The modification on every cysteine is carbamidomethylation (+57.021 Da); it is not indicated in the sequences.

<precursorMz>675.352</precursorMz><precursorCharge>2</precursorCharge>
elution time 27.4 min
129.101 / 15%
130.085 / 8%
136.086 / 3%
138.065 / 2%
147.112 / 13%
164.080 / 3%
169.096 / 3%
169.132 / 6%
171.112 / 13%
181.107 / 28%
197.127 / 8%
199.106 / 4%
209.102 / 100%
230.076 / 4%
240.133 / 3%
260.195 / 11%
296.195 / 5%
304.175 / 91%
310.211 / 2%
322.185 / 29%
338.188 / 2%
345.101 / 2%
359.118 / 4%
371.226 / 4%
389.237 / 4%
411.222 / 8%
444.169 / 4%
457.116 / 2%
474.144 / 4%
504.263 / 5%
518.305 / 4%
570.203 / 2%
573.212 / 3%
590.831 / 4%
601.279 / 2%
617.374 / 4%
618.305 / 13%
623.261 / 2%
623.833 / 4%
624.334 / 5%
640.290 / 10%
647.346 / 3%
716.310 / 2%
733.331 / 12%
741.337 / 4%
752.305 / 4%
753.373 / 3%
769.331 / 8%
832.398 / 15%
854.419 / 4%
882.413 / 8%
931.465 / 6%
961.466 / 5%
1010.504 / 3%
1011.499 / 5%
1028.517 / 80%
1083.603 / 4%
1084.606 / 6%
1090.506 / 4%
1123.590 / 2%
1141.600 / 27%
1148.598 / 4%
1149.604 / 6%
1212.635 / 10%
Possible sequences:
  HALPVVDNDELK, high, 99%
Elemental formula: C59H96N16O20
Calculated monoisotopic mass: 1348.6987 Da
Matched intensity: 84%
Bond coverage: 11 of 11
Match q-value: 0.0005
Measured neutral mass: 1348.689 Da
Order taken from the database: none
Fragment ions: 129.101 [y1-H2O]; 130.085 [y1-NH3]; 147.112 [y1]; 169.132 [internal PV-CO]; 181.107 [a2]; 197.127 [internal PV]; 209.102 [b2]; 230.076 [internal DN]; 260.195 [y2]; 296.195 [internal PVV]; 304.175 [b3-H2O]; 310.211 [internal LPV]; 322.185 [b3]; 345.101 [internal DND]; 359.118 [internal NDE]; 371.226 [y3-H2O]; 389.237 [y3]; 411.222 [internal PVVD]; 444.169 [internal VDND]; 474.144 [internal DNDE]; 504.263 [y4]; 518.305 [b5]; 601.279 [y5-NH3]; 617.374 [b6]; 618.305 [y5]; 640.290 [internal PVVDND]; 716.310 [y6-NH3]; 733.331 [y6]; 832.398 [y7]; 931.465 [y8]; 961.466 [b9]; 1010.504 [y9-H2O]; 1011.499 [y9-NH3]; 1028.517 [y9]; 1090.506 [b10]; 1123.590 [y10-H2O]; 1141.600 [y10]; 1212.635 [y11]

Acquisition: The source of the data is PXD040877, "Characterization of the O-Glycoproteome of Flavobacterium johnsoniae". The sample was taken from Flavobacterium johnsoniae UW101. Proteolysis was carried out with trypsin. Source instrument: Orbitrap Fusion Lumos.